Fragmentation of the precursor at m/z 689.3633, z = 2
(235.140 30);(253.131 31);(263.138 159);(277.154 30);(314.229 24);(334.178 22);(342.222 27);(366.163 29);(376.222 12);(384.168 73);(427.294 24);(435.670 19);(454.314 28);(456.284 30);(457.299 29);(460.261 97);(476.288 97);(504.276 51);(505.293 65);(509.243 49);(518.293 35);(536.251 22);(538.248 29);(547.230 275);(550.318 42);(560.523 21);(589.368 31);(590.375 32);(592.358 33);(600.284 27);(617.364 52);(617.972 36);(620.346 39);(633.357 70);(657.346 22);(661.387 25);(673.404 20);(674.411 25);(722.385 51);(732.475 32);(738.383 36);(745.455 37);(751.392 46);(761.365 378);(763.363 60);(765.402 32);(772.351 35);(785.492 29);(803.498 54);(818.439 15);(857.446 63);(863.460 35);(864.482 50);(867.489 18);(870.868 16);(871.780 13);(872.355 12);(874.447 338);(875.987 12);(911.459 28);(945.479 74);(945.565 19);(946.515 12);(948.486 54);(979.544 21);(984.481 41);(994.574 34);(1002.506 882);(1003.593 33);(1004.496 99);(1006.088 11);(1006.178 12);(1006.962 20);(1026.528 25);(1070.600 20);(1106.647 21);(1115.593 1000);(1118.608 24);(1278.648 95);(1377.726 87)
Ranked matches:
1. VYLGALK[hydroxyisobutyryl]YMPH (confidence 90%)
Modified residues: hydroxyisobutyrylation on K7
Error: -3.0 ppm
Matched intensity: 67%
Bond coverage: 9 of 10
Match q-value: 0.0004
Order taken from the database: P10-H11
Fragment annotation: 235.14 [a2]; 253.13 [y2]; 263.14 [b2]; 277.15 [internal-YL]; 334.18 [internal-YLG]; 376.22 [b3]; 384.17 [y3]; 456.28 [internal-GALK[hydroxyisobutyryl]]; 476.29 [a5]; 504.28 [b5]; 509.24 [internal-K[hydroxyisobutyryl]YM]; 547.23 [y4]; 589.37 [a6]; 617.36 [b6]; 761.37 [y5]; 874.45 [y6]; 945.48 [y7]; 994.57 [b8]; 1002.51 [y8]; 1115.59 [y9]; 1278.65 [y10]; 1377.73 [precursor]

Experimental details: Sample origin: Mus musculus. Experimental condition: material: kidney. Enzyme: trypsin. For these measurements the instrument was timsTOF Pro. Charge deconvolution was applied to those fragments whose charge was readable.